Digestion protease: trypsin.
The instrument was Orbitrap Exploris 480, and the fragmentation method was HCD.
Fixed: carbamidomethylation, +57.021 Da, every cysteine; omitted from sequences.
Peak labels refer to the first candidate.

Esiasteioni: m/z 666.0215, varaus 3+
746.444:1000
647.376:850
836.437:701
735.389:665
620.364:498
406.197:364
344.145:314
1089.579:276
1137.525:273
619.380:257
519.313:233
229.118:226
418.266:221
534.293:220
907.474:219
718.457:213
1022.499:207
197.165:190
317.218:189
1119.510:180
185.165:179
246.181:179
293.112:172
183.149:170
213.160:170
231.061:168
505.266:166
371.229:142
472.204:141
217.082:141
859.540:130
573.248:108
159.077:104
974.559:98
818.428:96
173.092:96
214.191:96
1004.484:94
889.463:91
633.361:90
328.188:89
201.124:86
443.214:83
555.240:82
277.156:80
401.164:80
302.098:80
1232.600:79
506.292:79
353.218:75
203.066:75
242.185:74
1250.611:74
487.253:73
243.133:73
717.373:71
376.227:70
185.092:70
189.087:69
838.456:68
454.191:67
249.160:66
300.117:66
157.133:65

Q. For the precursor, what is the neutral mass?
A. Computed: 1995.043 Da. Method: (m/z − 1.00728) × 3.

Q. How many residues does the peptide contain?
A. The peptide has 18 residues.

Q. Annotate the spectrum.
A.
* 173.092 = int(AT)
* 185.165 = int(IV-CO)
* 189.087 = int(TD-CO)
* 201.124 = y4-NH3^2
* 203.066 = int(DD-CO)
* 213.160 = int(IV)
* 214.191 = a2
* 217.082 = int(TD)
* 229.118 = int(LD)
* 231.061 = int(DD)
* 242.185 = b2
* 243.133 = int(IE)
* 246.181 = y2
* 249.160 = int(YI-CO)
* 277.156 = int(YI)
* 293.112 = int(EY)
* 302.098 = int(DDA)
* 317.218 = y3
* 328.188 = int(VLD)
* 344.145 = int(LDD)
* 353.218 = b3-H2O
* 371.229 = b3
* 406.197 = int(IEY)
* 418.266 = y4
* 443.214 = int(VLDD)
* 505.266 = int(EYIV)
* 519.313 = y5
* 534.293 = b4
* 619.380 = a5
* 620.364 = y6
* 647.376 = b5
* 717.373 = y7-H2O
* 735.389 = y7
* 746.444 = b6
* 818.428 = y8-H2O
* 836.437 = y8
* 889.463 = y9-H2O
* 907.474 = y9
* 974.559 = b8
* 1004.484 = y10-H2O
* 1022.499 = y10
* 1089.579 = b9
* 1119.510 = y11-H2O
* 1137.525 = y11
* 1232.600 = y12-H2O
* 1250.611 = y12

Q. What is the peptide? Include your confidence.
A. KIEYIVLDDATDTTTAVK (confident)